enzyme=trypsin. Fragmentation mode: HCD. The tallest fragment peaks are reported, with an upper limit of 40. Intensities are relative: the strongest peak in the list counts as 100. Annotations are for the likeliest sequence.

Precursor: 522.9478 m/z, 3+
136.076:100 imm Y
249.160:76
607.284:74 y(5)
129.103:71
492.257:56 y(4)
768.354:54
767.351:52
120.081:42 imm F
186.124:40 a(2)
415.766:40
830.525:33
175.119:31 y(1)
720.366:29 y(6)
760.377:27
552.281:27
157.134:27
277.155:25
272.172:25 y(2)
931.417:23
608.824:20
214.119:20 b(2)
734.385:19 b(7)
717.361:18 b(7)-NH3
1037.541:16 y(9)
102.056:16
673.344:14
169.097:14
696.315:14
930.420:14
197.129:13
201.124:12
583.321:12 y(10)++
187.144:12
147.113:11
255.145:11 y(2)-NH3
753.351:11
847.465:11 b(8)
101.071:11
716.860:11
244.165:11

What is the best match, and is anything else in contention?
VNTSKGFLIDGYPR (almost certain, 99%)